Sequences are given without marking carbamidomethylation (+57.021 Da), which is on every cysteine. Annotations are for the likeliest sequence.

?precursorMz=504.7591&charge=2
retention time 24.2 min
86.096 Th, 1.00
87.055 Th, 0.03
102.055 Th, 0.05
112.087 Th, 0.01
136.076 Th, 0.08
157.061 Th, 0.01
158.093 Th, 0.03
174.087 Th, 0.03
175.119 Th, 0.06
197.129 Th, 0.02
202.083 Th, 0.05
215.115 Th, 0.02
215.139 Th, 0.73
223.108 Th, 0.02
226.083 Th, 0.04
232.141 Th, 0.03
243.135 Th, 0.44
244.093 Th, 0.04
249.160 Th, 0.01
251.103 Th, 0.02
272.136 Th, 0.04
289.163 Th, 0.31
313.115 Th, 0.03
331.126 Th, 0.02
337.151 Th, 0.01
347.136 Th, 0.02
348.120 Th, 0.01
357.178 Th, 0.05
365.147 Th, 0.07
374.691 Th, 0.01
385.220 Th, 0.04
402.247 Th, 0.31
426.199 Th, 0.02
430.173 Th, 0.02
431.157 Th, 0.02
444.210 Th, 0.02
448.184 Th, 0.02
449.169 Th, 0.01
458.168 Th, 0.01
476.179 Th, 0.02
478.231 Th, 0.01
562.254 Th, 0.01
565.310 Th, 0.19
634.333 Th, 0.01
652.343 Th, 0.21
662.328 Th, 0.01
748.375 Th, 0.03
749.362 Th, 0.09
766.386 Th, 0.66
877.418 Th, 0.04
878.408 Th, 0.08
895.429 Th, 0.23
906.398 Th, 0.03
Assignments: 175.12 -> y1 +R | 232.14 -> y2 +G | 289.16 -> y3 +G | 402.25 -> y4 +I | 565.31 -> y5 +Y | 652.34 -> y6 +S | 766.39 -> y7 +N | 895.43 -> y8 +E | 243.14 -> b2 +IE | 357.18 -> b3 +N | 444.21 -> b4 +S | 158.09 -> y1-NH3 | 215.12 -> y2-NH3 | 272.14 -> y3-NH3 | 385.22 -> y4-NH3 | 634.33 -> y6-H2O | 748.38 -> y7-H2O | 749.36 -> y7-NH3 | 374.69 -> y7-H2O++ | 877.42 -> y8-H2O | 878.41 -> y8-NH3 | 426.20 -> b4-H2O | 215.14 -> a2 | 174.09 -> internal-NS-CO | 202.08 -> internal-NS | 223.11 -> internal-SY-CO | 226.08 -> internal-EN-H2O | 244.09 -> internal-EN | 251.10 -> internal-SY | 313.12 -> internal-ENS-H2O | 331.13 -> internal-ENS | 347.14 -> internal-NSY-H2O | 365.15 -> internal-NSY | 478.23 -> internal-NSYI | 86.10 -> imm. L/I | 87.06 -> imm. N | 102.06 -> imm. E | 112.09 -> imm. R-NH3 | 136.08 -> imm. Y
ID: IENSYIGGR - very high, 99%
Modifications: none
Error: +0.0 ppm
Order not shown by the fragments: none

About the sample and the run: In terms of species, the sample is from Prevotella intermedia ATCC 25611 = DSM 20706. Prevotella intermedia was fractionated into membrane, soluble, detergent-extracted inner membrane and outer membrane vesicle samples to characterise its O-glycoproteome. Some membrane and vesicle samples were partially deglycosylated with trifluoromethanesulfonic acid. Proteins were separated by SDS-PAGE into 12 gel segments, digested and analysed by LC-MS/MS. Experimental condition: strain: ATCC 25611. Digestion: trypsin. Mass spectrometer: Orbitrap Fusion Lumos.